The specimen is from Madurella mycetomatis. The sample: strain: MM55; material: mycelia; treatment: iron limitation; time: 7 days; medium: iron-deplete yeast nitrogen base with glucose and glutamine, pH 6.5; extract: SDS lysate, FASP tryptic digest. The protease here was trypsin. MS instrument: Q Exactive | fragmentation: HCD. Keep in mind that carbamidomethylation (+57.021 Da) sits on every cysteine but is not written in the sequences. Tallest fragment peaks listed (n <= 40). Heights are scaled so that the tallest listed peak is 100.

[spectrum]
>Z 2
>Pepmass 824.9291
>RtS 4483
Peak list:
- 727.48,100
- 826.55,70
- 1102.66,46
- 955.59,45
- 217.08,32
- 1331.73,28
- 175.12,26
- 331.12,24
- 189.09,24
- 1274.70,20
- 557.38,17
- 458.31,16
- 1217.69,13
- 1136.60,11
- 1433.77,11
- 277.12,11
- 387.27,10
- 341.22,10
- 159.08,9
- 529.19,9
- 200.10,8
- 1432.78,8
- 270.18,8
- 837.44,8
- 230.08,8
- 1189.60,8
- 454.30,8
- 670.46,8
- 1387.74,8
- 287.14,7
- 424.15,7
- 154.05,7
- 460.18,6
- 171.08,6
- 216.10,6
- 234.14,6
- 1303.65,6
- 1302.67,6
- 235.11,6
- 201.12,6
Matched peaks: 175.12 [y1 +R] | 387.27 [y3 +LV] | 458.31 [y4 +A] | 557.38 [y5 +V] | 670.46 [y6 +L] | 727.48 [y7 +G] | 826.55 [y8 +V] | 955.59 [y9 +E] | 1102.66 [y10 +F] | 1217.69 [y11 +D] | 1331.73 [y13 +GG] | 1432.78 [y14 +T] | 217.08 [b2 +SE] | 529.19 [b6-H2O] | 189.09 [a2] | 159.08 [int. TG] | 216.10 [int. TGG] | 230.08 [int. GGD] | 270.18 [int. VGL] | 277.12 [int. FE] | 331.12 [int. TGGD] | 341.22 [int. GLVA]
Best match: SETGGDFEVGLVALVR
Confidence: 0.99
Lower-ranked matches: none
Theoretical neutral mass: 1647.8468 Da | Precursor error: -1.9 ppm | Intensity explained: 78% | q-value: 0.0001 | Protein match: Annexin (MMYC01_200170, A0A150AS49) | Position in protein: 249-264 | Residues whose order the peaks leave open: S1-E2, L14-V15